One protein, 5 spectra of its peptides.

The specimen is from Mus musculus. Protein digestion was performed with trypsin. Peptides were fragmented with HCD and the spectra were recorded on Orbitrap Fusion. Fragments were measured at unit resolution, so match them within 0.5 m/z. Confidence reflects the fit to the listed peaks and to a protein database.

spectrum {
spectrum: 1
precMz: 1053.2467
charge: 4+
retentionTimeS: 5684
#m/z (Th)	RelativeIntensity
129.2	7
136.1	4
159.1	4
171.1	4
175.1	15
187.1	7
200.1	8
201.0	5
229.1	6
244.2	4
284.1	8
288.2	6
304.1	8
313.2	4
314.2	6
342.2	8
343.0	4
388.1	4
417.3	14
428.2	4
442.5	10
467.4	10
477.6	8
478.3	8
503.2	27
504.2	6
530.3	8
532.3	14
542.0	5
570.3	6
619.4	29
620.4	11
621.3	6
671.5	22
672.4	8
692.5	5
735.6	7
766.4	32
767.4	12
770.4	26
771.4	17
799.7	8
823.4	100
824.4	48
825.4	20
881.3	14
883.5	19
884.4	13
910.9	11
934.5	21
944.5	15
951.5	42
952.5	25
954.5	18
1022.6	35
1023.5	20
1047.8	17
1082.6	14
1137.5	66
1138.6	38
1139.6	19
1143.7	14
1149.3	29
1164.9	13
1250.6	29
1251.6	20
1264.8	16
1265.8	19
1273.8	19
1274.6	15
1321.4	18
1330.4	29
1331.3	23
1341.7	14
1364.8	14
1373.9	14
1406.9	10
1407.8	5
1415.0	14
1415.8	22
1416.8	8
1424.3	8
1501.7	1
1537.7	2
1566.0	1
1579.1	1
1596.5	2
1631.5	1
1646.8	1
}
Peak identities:
y1	175.1
y2	304.1
y3	417.3
y4	532.3
y5	619.4
y6	766.4
y7	823.4
y8	951.5
y9	1022.6
y10	1137.5
y11	1250.6
b3	388.1
b4	503.2
b6	671.5
b7	770.4
b8	883.5
b8^2+	442.5
b9	954.5
b10	1082.6
b10^2+	542.0
b11^2+	570.3
b14^2+	735.6
b18^2+	944.5
b24^2+	1273.8
b25^2+	1330.4
b26^2+	1373.9
b27^2+	1424.3
y8-NH3	934.5
b24-H2O^2+	1264.8
b4 isotope	504.2
y5 isotope	620.4
b6 isotope	672.4
y6 isotope	767.4
y7 isotope	824.4
b8 isotope	884.4
y8 isotope	952.5
y9 isotope	1023.5
y10 isotope	1138.6
y11 isotope	1251.6
Putative peptide: KMQDPAVLAQGQDSECEGLFHSSSISTLLDAQGFSDLER
Probability: 0.99

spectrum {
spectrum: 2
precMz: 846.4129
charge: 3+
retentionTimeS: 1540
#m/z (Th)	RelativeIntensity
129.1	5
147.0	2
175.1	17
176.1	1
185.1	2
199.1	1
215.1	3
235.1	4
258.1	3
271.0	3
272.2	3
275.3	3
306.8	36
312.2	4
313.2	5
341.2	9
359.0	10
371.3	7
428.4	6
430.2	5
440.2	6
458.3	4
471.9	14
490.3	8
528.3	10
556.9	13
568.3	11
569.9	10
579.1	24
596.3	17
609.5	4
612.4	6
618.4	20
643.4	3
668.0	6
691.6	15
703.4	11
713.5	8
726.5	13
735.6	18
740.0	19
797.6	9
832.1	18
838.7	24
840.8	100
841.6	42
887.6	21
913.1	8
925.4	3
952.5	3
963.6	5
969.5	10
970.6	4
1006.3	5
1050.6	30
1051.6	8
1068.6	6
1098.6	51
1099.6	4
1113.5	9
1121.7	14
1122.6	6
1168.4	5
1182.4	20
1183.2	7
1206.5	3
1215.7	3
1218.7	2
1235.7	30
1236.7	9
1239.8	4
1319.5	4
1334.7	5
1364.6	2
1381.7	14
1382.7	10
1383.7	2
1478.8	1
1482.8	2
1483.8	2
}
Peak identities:
y1	175.1
y2	312.2
y5	713.5
y6	841.6
y7	969.5
y8	1068.6
y11	1381.7
y11^2+	691.6
y12	1482.8
y16^2+	963.6
b2	313.2
b5	612.4
b5^2+	306.8
b6^2+	371.3
b7^2+	428.4
b8^2+	471.9
b9^2+	528.3
b10^2+	579.1
b13^2+	735.6
b16^2+	913.1
b17^2+	1006.3
y7-NH3	952.5
y8-H2O	1050.6
b8-NH3	925.4
b10-H2O^2+	569.9
b11-H2O	1235.7
b11-H2O^2+	618.4
b13-H2O^2+	726.5
a1	129.1
b19^2+ or y19^2+	1113.5
b20^2+ or y20-H2O^2+	1182.4
prec-H2O^3+	840.8
y7 isotope	970.6
y8-H2O isotope	1051.6
b11-H2O isotope	1236.7
y11 isotope	1382.7
y12 isotope	1483.8
Putative peptide: RRPSDENSITPSEVQQWTNHR
Probability: 0.99

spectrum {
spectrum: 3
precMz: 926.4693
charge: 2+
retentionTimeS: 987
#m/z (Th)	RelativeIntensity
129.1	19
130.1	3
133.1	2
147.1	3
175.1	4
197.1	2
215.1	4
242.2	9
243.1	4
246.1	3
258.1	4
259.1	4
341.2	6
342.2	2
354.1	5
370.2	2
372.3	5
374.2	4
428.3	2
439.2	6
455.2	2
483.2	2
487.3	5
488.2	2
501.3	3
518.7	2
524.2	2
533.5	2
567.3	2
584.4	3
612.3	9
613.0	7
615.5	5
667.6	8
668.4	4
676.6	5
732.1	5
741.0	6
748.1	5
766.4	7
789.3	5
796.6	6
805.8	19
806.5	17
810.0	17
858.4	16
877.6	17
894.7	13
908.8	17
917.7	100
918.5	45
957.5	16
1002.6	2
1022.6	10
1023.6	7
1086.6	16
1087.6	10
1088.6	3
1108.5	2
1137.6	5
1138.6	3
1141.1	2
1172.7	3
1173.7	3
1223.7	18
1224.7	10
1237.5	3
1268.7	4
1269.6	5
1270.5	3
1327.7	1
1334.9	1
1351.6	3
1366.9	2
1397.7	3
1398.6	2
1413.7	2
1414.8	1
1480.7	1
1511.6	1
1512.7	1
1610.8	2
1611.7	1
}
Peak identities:
y1	147.1
y3	439.2
y8	1022.6
y9	1137.6
y11	1397.7
y13^2+	805.8
b2	242.2
b3	341.2
b4	455.2
b5	584.4
b10	1172.7
b12	1413.7
y1-H2O	129.1
y2-H2O	258.1
prec-H2O^2+	917.7
y8 isotope	1023.6
y9 isotope	1138.6
y11 isotope	1398.6
b12 isotope	1414.8
Putative peptide: LKVNEMDGERLQYEK
Probability: 0.99

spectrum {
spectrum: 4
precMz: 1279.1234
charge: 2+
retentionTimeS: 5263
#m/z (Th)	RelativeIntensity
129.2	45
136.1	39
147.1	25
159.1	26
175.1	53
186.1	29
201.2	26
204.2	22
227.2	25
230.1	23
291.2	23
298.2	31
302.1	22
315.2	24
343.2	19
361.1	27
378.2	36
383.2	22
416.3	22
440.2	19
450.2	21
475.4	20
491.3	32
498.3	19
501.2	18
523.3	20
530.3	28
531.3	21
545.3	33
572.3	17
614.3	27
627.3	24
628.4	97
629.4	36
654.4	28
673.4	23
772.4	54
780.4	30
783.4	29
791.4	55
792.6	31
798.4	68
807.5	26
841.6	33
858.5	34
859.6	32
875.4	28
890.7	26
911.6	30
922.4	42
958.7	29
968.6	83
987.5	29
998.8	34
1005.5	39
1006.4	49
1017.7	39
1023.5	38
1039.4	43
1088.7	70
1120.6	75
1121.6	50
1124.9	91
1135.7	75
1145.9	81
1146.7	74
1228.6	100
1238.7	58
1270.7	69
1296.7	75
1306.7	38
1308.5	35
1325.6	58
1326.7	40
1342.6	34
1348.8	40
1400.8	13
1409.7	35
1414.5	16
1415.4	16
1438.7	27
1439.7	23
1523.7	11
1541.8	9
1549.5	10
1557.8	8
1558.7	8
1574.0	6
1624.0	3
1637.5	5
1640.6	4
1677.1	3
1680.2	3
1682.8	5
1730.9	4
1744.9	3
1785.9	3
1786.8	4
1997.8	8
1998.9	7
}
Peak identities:
y1	147.1
y2	204.2
y3	291.2
y4	378.2
y5	491.3
y6	654.4
y8	798.4
y9	911.6
y10	968.6
y13	1296.7
y14	1409.7
y16	1682.8
y17	1785.9
y21^2+	1135.7
b3	416.3
b4	545.3
b5	673.4
b6	772.4
b7	875.4
y1-H2O	129.2
y2-H2O	186.1
y4-NH3	361.1
b7-NH3	858.5
a9	1120.6
immonium Y	136.1
y17 isotope	1786.8
Putative peptide: WTKEQVCSWLAEQGLGSYLSSGK
Probability: 0.99

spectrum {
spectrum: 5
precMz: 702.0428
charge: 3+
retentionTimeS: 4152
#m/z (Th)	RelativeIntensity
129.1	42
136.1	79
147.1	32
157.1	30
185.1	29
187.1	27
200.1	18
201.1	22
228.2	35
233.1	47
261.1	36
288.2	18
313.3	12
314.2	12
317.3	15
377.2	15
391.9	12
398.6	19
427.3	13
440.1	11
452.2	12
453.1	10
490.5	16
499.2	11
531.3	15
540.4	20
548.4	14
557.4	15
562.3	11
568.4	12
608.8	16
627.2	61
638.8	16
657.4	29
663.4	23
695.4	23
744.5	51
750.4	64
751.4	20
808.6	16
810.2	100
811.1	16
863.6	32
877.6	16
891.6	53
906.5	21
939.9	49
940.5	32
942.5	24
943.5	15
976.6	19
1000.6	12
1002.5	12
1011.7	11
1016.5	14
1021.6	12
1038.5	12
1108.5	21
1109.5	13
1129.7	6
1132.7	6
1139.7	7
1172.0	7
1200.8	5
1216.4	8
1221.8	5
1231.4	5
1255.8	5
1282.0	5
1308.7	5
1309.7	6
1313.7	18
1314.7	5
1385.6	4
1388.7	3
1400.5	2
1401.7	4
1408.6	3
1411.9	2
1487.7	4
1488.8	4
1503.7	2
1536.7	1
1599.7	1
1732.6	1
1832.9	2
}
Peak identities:
y1	147.1
y5	562.3
y6	663.4
y7	750.4
y9	906.5
y10	1021.6
y11	1108.5
y12	1221.8
y13	1308.7
y15	1536.7
b2	185.1
b7	568.4
b11^2+	499.2
b14	1255.8
y1-H2O	129.1
a2	157.1
y7 isotope	751.4
y11 isotope	1109.5
Putative peptide: AILGAAAEVSLSDGVSTSSLQK
Probability: 0.99

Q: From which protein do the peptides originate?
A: Liprin-beta-1 (Ppfibp1, Q8C8U0).

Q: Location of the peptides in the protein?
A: LKVNEMDGERLQYEK (212-226), KMQDPAVLAQGQDSECEGLFHSSSISTLLDAQGFSDLER (307-345), AILGAAAEVSLSDGVSTSSLQK (411-432), WTKEQVCSWLAEQGLGSYLSSGK (606-628), RRPSDENSITPSEVQQWTNHR (750-770).

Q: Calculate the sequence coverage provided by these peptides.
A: That is 120 of 969 residues, so 12%.